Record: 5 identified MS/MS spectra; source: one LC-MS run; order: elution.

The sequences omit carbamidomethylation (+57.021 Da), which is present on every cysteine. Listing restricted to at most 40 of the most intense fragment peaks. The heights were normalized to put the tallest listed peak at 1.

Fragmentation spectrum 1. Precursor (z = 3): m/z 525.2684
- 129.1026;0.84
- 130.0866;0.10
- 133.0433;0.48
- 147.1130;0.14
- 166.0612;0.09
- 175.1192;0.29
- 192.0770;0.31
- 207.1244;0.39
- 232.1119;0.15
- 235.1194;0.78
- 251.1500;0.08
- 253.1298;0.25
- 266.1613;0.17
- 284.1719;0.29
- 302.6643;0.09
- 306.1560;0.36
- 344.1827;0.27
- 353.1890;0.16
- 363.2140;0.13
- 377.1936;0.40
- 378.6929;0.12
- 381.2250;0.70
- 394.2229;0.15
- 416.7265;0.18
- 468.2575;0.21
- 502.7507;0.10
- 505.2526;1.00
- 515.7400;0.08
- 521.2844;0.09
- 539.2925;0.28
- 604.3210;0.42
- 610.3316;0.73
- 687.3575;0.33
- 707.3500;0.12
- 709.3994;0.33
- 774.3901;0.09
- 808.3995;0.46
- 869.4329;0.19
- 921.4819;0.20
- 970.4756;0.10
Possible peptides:
1. [Delta:H(2)C(2)]-AHAAQVTCVAASPHK, probable
Cleavages seen: 13 of 14
Assignments: y1-18 at 129.1026 | y1-17 at 130.0866 | Imm-C(cam) at 133.0433 | y1 at 147.1130 | a2 at 207.1244 | b2 at 235.1194 | b5^2 at 253.1298 | y2-18 at 266.1613 | y2 at 284.1719 | b6^2 at 302.6643 | b3 at 306.1560 | b7-18^2 at 344.1827 | b7^2 at 353.1890 | y3-18 at 363.2140 | b4 at 377.1936 | y3 at 381.2250 | y4 at 468.2575 | b5 at 505.2526 | y5-18 at 521.2844 | y5 at 539.2925 | b6 at 604.3210 | y6 at 610.3316 | b7-18 at 687.3575 | y7 at 709.3994 | y8 at 869.4329 | y9 at 970.4756

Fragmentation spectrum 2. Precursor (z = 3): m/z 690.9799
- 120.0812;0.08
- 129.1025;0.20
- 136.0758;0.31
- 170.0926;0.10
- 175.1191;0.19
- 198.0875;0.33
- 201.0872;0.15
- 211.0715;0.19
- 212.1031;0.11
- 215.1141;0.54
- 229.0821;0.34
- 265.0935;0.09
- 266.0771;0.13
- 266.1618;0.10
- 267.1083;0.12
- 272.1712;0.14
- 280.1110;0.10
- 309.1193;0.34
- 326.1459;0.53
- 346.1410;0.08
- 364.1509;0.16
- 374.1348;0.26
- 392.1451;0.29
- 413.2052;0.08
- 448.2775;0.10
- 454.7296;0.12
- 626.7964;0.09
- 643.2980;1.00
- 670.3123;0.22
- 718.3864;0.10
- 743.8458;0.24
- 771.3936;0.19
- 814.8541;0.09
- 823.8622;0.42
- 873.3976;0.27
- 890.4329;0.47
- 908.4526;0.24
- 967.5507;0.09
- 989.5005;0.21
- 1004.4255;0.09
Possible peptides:
1. [Delta:H(2)C(2)]-NGQVCFSTQDHKPCNPR, probable
Cleavages seen: 11 of 16
Assignments: Imm-F at 120.0812 | a2 at 170.0926 | y1 at 175.1191 | b2 at 198.0875 | NP internal at 212.1031 | HK internal at 266.1618 | y2 at 272.1712 | b3-17 at 309.1193 | b3 at 326.1459 | y7^2 at 454.7296 | y10^2 at 626.7964 | y5 at 643.2980 | y11^2 at 670.3123 | y12^2 at 743.8458 | y6 at 771.3936 | y13-18^2 at 814.8541 | y13^2 at 823.8622 | y14^2 at 873.3976 | y7 at 908.4526

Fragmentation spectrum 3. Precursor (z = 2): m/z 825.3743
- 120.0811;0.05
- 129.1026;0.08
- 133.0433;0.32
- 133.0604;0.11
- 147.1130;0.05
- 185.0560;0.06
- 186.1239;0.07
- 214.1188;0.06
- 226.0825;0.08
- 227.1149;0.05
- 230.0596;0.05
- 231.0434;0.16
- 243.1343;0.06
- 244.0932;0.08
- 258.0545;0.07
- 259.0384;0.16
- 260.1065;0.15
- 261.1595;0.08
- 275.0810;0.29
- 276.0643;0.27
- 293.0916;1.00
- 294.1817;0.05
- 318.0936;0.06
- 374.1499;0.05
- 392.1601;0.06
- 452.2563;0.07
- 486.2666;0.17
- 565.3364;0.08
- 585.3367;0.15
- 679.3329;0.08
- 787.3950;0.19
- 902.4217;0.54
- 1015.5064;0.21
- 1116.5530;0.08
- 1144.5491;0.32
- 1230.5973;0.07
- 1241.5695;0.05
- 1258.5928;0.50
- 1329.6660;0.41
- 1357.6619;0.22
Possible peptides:
1. SRLEVSDDLENVCN, secure
Cleavages seen: 9 of 13
Assignments: Imm-C(cam) at 133.0433 | y1 at 133.0604 | NV-28 internal at 186.1239 | NV internal at 214.1188 | EN-18 internal at 226.0825 | b2-17 at 227.1149 | LE internal at 243.1343 | EN internal at 244.0932 | VC internal at 260.1065 | y2-18 at 275.0810 | y2-17 at 276.0643 | y2 at 293.0916 | SDD internal at 318.0936 | y3-18 at 374.1499 | y3 at 392.1601 | b4 at 486.2666 | b5 at 585.3367 | b12^2 at 679.3329 | b7 at 787.3950 | b8 at 902.4217 | b9 at 1015.5064 | a10 at 1116.5530 | b10 at 1144.5491 | a11 at 1230.5973 | b11-17 at 1241.5695 | b11 at 1258.5928 | a12 at 1329.6660 | b12 at 1357.6619

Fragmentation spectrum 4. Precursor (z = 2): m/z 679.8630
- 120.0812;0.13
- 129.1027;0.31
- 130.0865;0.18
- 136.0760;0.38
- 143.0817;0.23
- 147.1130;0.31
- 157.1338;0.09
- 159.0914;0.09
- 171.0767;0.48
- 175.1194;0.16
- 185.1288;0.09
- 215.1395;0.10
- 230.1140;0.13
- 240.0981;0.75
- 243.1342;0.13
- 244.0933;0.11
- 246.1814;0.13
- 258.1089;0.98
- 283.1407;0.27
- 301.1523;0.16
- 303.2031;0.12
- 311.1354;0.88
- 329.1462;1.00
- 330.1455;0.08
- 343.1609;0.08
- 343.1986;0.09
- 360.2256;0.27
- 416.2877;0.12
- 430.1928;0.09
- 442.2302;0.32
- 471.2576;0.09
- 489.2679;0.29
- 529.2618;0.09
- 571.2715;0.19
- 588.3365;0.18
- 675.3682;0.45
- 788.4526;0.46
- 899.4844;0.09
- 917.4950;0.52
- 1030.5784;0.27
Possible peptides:
1. [Delta:H(2)C(2)]-SGSALELSVENVK, probable
Cleavages seen: 11 of 12
Assignments: y1-18 at 129.1027 | y1-17 at 130.0865 | a2 at 143.0817 | y1 at 147.1130 | AL-28 internal at 157.1338 | b2 at 171.0767 | AL internal at 185.1288 | LE-28 internal at 215.1395 | a3 at 230.1140 | b3-18 at 240.0981 | LE internal at 243.1342 | EN internal at 244.0933 | y2 at 246.1814 | b3 at 258.1089 | a4 at 301.1523 | b4-18 at 311.1354 | b4 at 329.1462 | VEN internal at 343.1609 | y3-17 at 343.1986 | y3 at 360.2256 | SVEN internal at 430.1928 | b5 at 442.2302 | y4-18 at 471.2576 | y4 at 489.2679 | b6 at 571.2715 | y5 at 588.3365 | y6 at 675.3682 | y7 at 788.4526 | y8-18 at 899.4844 | y8 at 917.4950 | y9 at 1030.5784

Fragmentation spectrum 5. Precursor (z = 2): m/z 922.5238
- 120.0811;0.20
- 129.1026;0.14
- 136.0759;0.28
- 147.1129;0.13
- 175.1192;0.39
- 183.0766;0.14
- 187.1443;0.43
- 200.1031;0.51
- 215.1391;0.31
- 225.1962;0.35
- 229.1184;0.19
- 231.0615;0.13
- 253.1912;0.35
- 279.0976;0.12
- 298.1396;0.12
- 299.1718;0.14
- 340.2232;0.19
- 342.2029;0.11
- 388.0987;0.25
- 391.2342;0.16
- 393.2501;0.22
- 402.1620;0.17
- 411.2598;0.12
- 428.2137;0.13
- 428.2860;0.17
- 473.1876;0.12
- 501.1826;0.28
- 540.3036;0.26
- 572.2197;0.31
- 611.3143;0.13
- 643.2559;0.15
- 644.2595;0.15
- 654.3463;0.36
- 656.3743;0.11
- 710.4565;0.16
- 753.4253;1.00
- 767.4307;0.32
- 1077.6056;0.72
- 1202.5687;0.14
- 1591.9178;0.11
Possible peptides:
1. [Delta:H(2)C(2)]-ILSAENIPNLPPGGGLAGK, probable
Cleavages seen: 9 of 18
Assignments: y1-18 at 129.1026 | y1 at 147.1129 | a2 at 225.1962 | b2 at 253.1912 | GGLA internal at 299.1718 | b3 at 340.2232 | b4-18 at 393.2501 | SAEN internal at 402.1620 | b4 at 411.2598 | AENI internal at 428.2137 | b5 at 540.3036 | b6 at 654.3463 | y8 at 656.3743 | y9 at 753.4253 | b7 at 767.4307 | y12 at 1077.6056

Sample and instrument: The sample was prepared from Homo sapiens. Sample details: strain: Panc-1; material: pancreatic ductal adenocarcinoma cells; treatment: pull-down with bait Flag-PAI-1; extract: anti-Flag immunoprecipitate. Digestion: trypsin. Fragment spectra were generated by HCD and measured on Q Exactive Plus.